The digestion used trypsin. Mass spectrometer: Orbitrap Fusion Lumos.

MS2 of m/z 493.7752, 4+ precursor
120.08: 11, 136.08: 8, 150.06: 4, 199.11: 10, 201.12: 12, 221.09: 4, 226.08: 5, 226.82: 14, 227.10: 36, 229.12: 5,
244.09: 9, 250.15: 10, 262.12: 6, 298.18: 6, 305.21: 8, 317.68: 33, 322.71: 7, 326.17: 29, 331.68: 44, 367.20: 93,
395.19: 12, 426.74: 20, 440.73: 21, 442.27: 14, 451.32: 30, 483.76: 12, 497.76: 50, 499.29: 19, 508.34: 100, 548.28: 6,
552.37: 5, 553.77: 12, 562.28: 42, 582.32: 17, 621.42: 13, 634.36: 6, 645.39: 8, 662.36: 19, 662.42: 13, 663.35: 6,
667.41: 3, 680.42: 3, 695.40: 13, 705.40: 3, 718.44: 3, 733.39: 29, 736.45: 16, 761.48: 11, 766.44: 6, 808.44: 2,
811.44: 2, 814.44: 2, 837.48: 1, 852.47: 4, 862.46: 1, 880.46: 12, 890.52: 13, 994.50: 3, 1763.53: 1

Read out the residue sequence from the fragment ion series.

Charge 4+ and m/z 493.7752 put the neutral mass of the precursor at 1971.072 Da.

y ions in order from the C-terminus, measured from water plus a proton (19.018):
y1 451.32: +432.30 = K(+304.21)
y2 508.34: +57.02 = G
y3 621.42: +113.08 = L/I
y4 736.45: +115.03 = D
Spacing between the final y ion and MH+: 1235.63 = an open gap

b series, N-terminal end first, starting from the mass of a proton (1.007):
b1 442.27: +441.26 = H with the terminal +304.21
b2 499.29: +57.02 = G
b3 662.36: +163.07 = Y
b4 733.39: +71.03 = A
b5 880.46: +147.07 = F
b6 994.50: +114.04 = N

b 994.50 plus y 736.45 differs from the neutral mass plus two protons by 242.14 = a gap that could be E + L/I

Result: (+304.21)-HGYAFN(242.14 Da)DLGK(+304.21), incomplete where a mass is shown. L is written for L/I.

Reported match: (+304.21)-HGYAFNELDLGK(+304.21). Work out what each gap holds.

EL weighs 242.127, for the gap of 242.14.
The peptide's calculated mass is 1971.071 Da.

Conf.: confident
What each peak is:
| m/z | ion |
|---|---|
| 508.34 | y2 |
| 367.20 | b4^2+ |
| 497.76 | b6^2+ |
| 331.68 | b3^2+ |
| 562.28 | b7^2+ |
| 451.32 | y1 |
| 733.39 | b4 |
| 440.73 | b5^2+ |
| 499.29 | b2 |
| 662.36 | b3 |
| 736.45 | y4 |
| 442.27 | b1 |
| 621.42 | y3 |
| 201.12 | LD-CO internal |
| 553.77 | b7-NH3^2+ |
| 880.46 | b5 |
| 120.08 | imm(F) |
| 250.15 | b2^2+ |
| 244.09 | NE internal |
| 136.08 | imm(Y) |
| 305.21 | whole tag |
| 262.12 | FN internal |
| 634.36 | a3 |
| 226.08 | NE-H2O internal |
| 229.12 | LD internal |
| 852.47 | a5 |
| 705.40 | a4 |
| 994.50 | b6 |
| 718.44 | y4-H2O |
| 862.46 | b5-H2O |